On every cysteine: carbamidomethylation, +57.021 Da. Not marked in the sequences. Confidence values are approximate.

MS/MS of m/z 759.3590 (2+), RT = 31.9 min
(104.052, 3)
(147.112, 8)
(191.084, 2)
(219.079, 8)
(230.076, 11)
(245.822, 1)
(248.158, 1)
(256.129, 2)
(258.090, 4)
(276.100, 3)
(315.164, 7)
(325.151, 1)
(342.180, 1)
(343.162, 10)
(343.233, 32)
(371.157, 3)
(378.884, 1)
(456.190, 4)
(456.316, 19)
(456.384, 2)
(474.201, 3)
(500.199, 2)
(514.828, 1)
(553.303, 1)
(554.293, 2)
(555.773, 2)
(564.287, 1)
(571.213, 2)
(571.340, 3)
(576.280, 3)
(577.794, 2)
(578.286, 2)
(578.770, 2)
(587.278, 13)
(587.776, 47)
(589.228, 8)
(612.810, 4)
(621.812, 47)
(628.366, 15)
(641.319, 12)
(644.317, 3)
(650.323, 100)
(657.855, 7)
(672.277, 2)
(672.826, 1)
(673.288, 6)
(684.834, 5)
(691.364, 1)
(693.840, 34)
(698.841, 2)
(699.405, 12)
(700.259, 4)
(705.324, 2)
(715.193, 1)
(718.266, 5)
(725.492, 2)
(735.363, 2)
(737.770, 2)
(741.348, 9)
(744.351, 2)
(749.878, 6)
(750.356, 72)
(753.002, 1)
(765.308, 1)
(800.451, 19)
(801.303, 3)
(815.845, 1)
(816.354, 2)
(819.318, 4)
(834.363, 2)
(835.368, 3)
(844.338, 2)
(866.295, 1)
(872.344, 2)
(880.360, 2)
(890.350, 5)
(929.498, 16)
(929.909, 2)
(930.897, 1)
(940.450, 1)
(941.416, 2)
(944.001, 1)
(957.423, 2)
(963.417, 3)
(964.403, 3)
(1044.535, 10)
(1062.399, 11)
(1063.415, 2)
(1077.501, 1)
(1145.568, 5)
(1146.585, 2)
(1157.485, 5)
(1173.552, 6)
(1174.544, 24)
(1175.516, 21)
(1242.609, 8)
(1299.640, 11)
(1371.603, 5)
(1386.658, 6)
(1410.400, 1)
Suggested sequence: MSGPTDETAGDLPVK (confidence 99%)
Molecular formula: C63H104N16O25S
Precursor error: -2.9 ppm
Intensity explained: 68%
Bonds covered: 13 of 14
Precursor neutral mass: 1516.703 Da
Residues whose order the peaks leave open: P13-V14
Fragment annotation: 104.052 is imm M | 147.112 is y_1 | 191.084 is a_2 | 219.079 is b_2 | 256.129 is GPT internal | 258.090 is b_3-H2O | 276.100 is b_3 | 343.162 is SGPT internal | 343.233 is y_3 | 371.157 is GPTD internal | 456.190 is b_5-H2O | 456.316 is y_4 | 474.201 is b_5 | 564.287 is y_11-H2O(2+) | 571.213 is b_6-H2O | 571.340 is y_5 | 589.228 is b_6 | 612.810 is y_12-H2O(2+) | 621.812 is y_12(2+) | 628.366 is y_6 | 641.319 is y_13-H2O(2+) | 650.323 is y_13(2+) | 684.834 is y_14-H2O(2+) | 693.840 is y_14(2+) | 699.405 is y_7 | 700.259 is b_7-H2O | 718.266 is b_7 | 750.356 is precursor-H2O(2+) | 800.451 is y_8 | 801.303 is b_8-H2O | 819.318 is b_8 | 872.344 is b_9-H2O | 890.350 is b_9 | 929.498 is y_9 | 1062.399 is b_11 | 1145.568 is y_11 | 1157.485 is b_12-H2O | 1242.609 is y_12 | 1299.640 is y_13 | 1371.603 is b_14 | 1386.658 is y_14

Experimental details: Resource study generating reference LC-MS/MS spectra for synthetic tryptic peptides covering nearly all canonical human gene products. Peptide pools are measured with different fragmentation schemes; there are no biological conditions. Experimental condition: run type: standard. Fragmentation was done with HCD. Sample: chemically synthesised peptides.